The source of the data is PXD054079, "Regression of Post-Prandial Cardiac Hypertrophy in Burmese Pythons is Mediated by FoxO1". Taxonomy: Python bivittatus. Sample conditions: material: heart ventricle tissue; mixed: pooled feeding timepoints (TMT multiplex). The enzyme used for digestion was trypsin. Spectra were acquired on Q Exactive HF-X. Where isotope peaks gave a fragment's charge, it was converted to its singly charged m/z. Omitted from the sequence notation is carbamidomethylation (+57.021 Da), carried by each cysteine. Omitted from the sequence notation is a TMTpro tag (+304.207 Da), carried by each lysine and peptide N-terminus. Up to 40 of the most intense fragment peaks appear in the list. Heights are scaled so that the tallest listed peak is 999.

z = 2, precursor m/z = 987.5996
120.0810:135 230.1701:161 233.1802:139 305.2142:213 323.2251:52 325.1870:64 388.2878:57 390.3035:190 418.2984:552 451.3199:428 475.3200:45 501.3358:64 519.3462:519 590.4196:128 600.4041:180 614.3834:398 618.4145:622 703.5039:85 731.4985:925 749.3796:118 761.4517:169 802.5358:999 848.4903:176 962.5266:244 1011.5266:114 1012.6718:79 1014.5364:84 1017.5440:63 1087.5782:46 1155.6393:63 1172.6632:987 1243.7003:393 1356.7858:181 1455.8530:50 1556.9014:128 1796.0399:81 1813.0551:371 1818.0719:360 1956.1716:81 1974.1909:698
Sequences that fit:
1) LTVLAPINSFYK, secure
Elemental formula: C82[13C]14H154N16[15N]4O23
Precursor error: -0.0 ppm
Bond coverage: 10 of 11
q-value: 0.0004
Organism: Python bivittatus
Order taken from the database: P6-I7
Peaks accounted for:
451.32: y1
614.38: y2
761.45: y3
848.49: y4
962.53: y5
1172.66: y7
1243.70: y8
1356.79: y9
1455.85: y10
1556.90: y11
418.30: b1
519.35: b2
618.41: b3
731.50: b4
802.54: b5
1012.67: b7
1155.64: y7-17
501.34: b2-18
600.40: b3-18
390.30: a1
590.42: a3
703.50: a4
1974.19: precursor
325.19: int(PIN)
120.08: immonium F
305.21: whole tag